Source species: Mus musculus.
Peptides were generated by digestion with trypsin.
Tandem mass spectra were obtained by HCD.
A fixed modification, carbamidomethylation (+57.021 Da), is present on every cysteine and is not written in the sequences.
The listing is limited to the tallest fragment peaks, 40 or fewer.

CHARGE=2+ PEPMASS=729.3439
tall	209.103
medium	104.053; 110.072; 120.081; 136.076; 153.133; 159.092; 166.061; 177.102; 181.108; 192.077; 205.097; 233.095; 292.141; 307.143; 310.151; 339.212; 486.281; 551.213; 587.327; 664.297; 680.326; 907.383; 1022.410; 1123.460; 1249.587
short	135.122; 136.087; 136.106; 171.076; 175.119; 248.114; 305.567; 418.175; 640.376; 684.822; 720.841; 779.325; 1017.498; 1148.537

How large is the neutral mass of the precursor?
1456.673 Da, found by subtracting 1.00728 from the m/z and multiplying the difference by 2.

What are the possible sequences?
AHTMTDDVTFWK[Label:13C(6)] [99%]

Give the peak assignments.
104.053  imm. M
110.072  imm. H
120.081  imm. F
135.122  y1-H2O
136.106  y1-NH3
153.133  y1
159.092  imm. W
181.108  a2
205.097  int(TM-CO)
209.103  b2
233.095  int(TM)
292.141  b3-H2O
310.151  b3
339.212  y2
486.281  y3
587.327  y4
684.822  y11-H2O²⁺
1017.498  y8
1148.537  y9
1249.587  y10

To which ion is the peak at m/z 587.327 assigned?
The ion y4 gives the peak at m/z 587.327; it corresponds to the last 4 residues (TFWK), charge 1+.

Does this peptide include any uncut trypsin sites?
Zero.

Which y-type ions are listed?
y1, y2, y3, y4, y8, y9 and y10.

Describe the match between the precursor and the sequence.
The m/z calculates to 729.3449, so the error is -1.4 ppm.